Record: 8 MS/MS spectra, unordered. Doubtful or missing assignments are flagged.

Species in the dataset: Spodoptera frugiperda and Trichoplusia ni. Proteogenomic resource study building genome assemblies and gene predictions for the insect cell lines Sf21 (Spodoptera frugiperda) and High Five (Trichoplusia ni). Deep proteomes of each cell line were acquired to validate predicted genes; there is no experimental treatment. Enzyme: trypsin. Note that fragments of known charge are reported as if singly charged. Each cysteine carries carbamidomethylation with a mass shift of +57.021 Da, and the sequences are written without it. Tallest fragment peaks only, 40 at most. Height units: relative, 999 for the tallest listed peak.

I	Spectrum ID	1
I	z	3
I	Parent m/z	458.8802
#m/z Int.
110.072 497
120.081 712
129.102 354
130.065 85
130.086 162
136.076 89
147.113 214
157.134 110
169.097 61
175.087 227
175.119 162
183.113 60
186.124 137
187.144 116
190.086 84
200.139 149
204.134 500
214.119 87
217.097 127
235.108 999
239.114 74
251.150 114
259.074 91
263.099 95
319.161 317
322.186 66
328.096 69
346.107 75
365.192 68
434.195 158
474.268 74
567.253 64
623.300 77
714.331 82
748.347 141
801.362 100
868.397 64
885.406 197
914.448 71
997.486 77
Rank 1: DFNLHTNVDN[+0.9840]GK
Posterior probability: 0.99
Fragment ions: y1 (147.11), y2 (204.13), y3 (319.16), y7 (748.35), y8 (885.41), b2 (263.10), y1-H2O (129.10), y1-NH3 (130.09), y2-H2O (186.12), a2 (235.11), int(NV) (214.12), int(HT) (239.11), int(LH) (251.15), int(NLH) (365.19), immonium H (110.07), immonium F (120.08)

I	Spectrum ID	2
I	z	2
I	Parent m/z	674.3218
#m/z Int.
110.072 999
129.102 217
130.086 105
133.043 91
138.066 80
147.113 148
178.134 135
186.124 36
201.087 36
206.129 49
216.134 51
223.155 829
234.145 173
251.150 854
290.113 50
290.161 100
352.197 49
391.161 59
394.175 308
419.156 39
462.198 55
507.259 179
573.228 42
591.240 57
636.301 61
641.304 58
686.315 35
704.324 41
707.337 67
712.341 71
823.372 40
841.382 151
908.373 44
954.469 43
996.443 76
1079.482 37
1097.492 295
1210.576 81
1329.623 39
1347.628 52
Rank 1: HLTAW[+31.9898]AELCSK
Posterior probability: 0.90
Fragment ions: y1 (147.11), y2 (234.15), y3 (394.18), y4 (507.26), y5 (636.30), y6 (707.34), y8 (996.44), y9 (1097.49), y10 (1210.58), b2 (251.15), b3 (352.20), b5 (641.30), b6 (712.34), b7 (841.38), b8 (954.47), y1-H2O (129.10), y1-NH3 (130.09), y2-H2O (216.13), y7-NH3 (908.37), y9-H2O (1079.48), b7-H2O (823.37), a2 (223.16), parent (1347.63), int(AE) (201.09), int(AW[+31.9898]) (290.11), int(TAW[+31.9898]) (391.16), int(W[+31.9898]AE) (419.16), int(TAW[+31.9898]A) (462.20), immonium H (110.07), immonium C(cam) (133.04)

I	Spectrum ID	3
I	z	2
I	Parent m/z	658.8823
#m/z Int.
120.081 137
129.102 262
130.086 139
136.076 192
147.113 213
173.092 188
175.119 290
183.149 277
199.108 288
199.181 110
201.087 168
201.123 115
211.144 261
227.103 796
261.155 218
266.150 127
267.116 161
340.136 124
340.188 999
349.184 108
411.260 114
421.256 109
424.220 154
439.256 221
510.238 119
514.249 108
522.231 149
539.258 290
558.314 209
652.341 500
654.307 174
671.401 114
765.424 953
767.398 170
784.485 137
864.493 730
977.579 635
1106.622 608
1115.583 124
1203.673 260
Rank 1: LPELVLLW[+3.9949]SSR
Posterior probability: 0.90
Fragment ions: y1 (175.12), y3 (349.18), y4 (539.26), y5 (652.34), y6 (765.42), y7 (864.49), y8 (977.58), y9 (1106.62), y10 (1203.67), b2 (211.14), b3 (340.19), y4-NH3 (522.23), a2 (183.15), int(PE-CO) (199.11), int(PE) (227.10), int(PELV) (439.26)

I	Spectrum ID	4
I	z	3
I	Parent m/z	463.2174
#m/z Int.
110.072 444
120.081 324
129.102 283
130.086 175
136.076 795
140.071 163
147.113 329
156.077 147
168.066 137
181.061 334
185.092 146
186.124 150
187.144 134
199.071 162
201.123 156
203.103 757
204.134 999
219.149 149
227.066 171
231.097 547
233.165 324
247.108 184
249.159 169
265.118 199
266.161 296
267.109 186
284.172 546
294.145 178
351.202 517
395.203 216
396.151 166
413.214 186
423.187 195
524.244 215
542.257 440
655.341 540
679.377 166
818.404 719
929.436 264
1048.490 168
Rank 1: ED[-18.0106]LTEYLEEHK
Posterior probability: 0.65
Other contenders: E[-18.0106]DLTEYLEEHK 0.20; anything else 0.15
Positional isomers that this scan does not fully resolve.
Fragment ions for the first candidate: y1 (147.11), y2 (284.17), y3 (413.21), y4 (542.26), y5 (655.34), y6 (818.40), y8 (1048.49), b2 (227.07), y1-H2O (129.10), y1-NH3 (130.09), y2-H2O (266.16), y3-H2O (395.20), y4-H2O (524.24), y7-H2O (929.44), b4-H2O (423.19), a2 (199.07), int(TE-CO) (203.10), int(TE) (231.10), int(EH) (267.11), int(EEH) (396.15), immonium H (110.07), immonium Y (136.08)

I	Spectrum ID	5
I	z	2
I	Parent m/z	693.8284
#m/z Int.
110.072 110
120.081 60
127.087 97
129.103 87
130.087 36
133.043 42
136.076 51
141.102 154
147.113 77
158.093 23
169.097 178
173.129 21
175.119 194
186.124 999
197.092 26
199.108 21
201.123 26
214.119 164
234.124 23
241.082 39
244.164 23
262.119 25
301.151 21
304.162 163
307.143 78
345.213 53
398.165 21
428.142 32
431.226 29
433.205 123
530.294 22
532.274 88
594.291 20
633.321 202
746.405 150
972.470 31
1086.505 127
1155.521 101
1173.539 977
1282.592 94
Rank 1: NVSD[-18.0106]NELTVEER
Posterior probability: 0.85
Other contenders: anything else 0.15
Fragment ions: y1 (175.12), y2 (304.16), y3 (433.21), y4 (532.27), y5 (633.32), y6 (746.41), y9 (1086.51), y10 (1173.54), b2 (214.12), b3 (301.15), b4 (398.17), y1-NH3 (158.09), y8-NH3 (972.47), y10-H2O (1155.52), b2-NH3 (197.09), a2 (186.12), int(TV-CO) (173.13), int(TV) (201.12), int(SD[-18.0106]NE) (428.14)

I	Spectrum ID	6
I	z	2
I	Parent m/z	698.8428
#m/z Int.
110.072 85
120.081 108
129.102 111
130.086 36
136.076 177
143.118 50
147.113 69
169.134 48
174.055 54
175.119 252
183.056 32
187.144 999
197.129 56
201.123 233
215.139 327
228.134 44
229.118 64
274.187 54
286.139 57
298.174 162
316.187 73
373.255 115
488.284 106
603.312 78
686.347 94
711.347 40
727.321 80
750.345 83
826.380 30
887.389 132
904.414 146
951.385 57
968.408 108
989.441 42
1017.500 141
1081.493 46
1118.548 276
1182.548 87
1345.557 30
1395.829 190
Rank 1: TLTLW[+31.9898]M[+15.9949]DDVVR
Posterior probability: 0.90
Fragment ions: y1 (175.12), y2 (274.19), y3 (373.26), y4 (488.28), y5 (603.31), y6 (750.35), y7 (968.41), y8 (1081.49), y9 (1182.55), b2 (215.14), b3 (316.19), y6-CH4SO (686.35), y7-CH4SO (904.41), y7-NH3 (951.39), y8-CH4SO (1017.50), y9-CH4SO (1118.55), b2-H2O (197.13), b3-H2O (298.17), a2 (187.14)

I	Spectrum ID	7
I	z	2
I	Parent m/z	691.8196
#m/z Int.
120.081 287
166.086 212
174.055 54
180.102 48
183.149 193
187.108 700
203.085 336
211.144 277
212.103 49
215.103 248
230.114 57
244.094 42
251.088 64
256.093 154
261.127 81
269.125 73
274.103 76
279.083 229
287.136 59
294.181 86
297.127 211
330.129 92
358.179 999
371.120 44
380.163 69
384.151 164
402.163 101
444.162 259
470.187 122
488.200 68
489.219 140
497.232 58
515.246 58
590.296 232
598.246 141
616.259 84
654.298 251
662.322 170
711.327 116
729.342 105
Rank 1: DVDGTQIPIM[+15.9949]MF
Posterior probability: 0.95
Fragment ions: y1 (166.09), y2 (297.13), y3 (444.16), y5 (654.30), b2 (215.10), b3 (330.13), b5 (488.20), b6 (616.26), b7 (729.34), y3-CH4SO (380.16), y5-CH4SO (590.30), b5-H2O (470.19), b6-H2O (598.25), b7-H2O (711.33), a2 (187.11), int(IP-CO) (183.15), int(IP) (211.14), int(TQ-H2O) (212.10), int(TQ) (230.11), int(M[+15.9949]M-CO) (251.09), int(DGT-H2O) (256.09), int(IM[+15.9949]) (261.13), int(GTQ-H2O) (269.13), int(DGT) (274.10), int(M[+15.9949]M) (279.08), int(GTQ) (287.14), int(PIM[+15.9949]) (358.18), int(DGTQ) (402.16), int(PIM[+15.9949]M) (489.22), immonium F (120.08)

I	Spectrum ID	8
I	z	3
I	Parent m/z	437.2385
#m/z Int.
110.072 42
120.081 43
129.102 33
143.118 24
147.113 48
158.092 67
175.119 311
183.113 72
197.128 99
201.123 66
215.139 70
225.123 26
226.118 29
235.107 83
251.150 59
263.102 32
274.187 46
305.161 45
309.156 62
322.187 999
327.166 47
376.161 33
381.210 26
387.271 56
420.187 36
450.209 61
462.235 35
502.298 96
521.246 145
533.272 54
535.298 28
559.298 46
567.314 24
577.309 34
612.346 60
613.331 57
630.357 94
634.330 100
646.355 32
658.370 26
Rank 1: LHPQTVIAGW[+31.9898]R
Posterior probability: 0.90
Fragment ions: y1 (175.12), y3 (450.21), y4 (521.25), y5 (634.33), b2 (251.15), b5 (577.31), y1-NH3 (158.09), y2-NH3 (376.16), y5-NH3++ (309.16), b5-H2O (559.30), b6-H2O (658.37), int(PQT) (327.17), immonium H (110.07)